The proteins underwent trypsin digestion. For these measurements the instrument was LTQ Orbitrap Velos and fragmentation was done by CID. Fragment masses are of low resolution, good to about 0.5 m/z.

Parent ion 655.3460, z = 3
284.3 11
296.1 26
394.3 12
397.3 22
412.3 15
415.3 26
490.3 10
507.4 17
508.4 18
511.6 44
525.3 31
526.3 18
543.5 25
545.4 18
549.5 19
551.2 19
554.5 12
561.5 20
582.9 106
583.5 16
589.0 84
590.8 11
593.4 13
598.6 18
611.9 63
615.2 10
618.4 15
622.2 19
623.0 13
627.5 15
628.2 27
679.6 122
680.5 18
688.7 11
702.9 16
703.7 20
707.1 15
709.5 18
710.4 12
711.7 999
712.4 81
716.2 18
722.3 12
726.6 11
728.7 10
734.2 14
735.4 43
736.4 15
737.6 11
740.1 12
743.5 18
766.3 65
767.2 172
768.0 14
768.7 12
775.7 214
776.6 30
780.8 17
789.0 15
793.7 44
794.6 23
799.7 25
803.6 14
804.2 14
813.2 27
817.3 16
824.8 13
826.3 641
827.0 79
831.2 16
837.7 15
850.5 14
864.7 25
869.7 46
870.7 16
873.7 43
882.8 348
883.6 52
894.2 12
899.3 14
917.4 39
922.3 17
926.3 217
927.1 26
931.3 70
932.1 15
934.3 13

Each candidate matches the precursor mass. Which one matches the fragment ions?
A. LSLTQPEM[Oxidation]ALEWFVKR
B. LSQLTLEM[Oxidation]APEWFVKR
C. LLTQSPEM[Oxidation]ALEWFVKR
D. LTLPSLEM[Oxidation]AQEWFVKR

Candidate A, LSLTQPEM[Oxidation]ALEWFVKR. Matching b and y ions: 11 for A, 8 for B, 8 for C and 5 for D.

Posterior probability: 0.99
Annotated peaks: 296.1 is b3-H2O | 397.3 is b4-H2O | 415.3 is b4 | 543.5 is b5 | 582.9 is y14-H2O 3+ | 589.0 is y14 3+ | 711.7 is y11 2+ | 735.4 is y5 | 736.4 is y5 isotope | 775.7 is y12 2+ | 826.3 is y13 2+ | 882.8 is y14 2+ | 926.3 is y15 2+